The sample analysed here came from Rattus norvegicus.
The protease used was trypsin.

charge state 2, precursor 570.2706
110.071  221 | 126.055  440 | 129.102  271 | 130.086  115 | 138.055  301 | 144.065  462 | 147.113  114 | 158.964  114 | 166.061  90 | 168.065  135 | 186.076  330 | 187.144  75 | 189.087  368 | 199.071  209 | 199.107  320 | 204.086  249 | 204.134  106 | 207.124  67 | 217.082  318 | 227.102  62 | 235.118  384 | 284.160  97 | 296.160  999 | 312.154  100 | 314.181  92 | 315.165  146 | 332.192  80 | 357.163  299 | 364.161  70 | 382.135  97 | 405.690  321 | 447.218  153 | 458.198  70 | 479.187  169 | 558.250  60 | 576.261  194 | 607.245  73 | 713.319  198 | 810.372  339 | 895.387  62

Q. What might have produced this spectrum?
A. DTLPHEDQGK
Assignment confidence: 0.99
Not ruled out: none found

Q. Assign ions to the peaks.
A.
| m/z | ion |
|---|---|
| 147.113 | y1+ |
| 204.134 | y2+ |
| 332.192 | y3+ |
| 447.218 | y4+ |
| 576.261 | y5+ |
| 713.319 | y6+ |
| 357.163 | y6++ |
| 810.372 | y7+ |
| 405.690 | y7++ |
| 217.082 | b2+ |
| 129.102 | y1-H2O+ |
| 130.086 | y1-NH3+ |
| 314.181 | y3-H2O+ |
| 315.165 | y3-NH3+ |
| 558.250 | y5-H2O+ |
| 199.071 | b2-H2O+ |
| 312.154 | b3-H2O+ |
| 189.087 | a2+ |
| 364.161 | internal PHE |
| 382.135 | internal HED |
| 479.187 | internal PHED |
| 607.245 | internal PHEDQ |
| 110.071 | immonium H |

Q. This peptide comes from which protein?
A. Serine protease inhibitor A3K (Serpina3k, P05545), residues 27 to 36 (shared; other genes: 1).

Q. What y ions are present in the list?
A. y1, y2, y3, y4, y5, y6 and y7.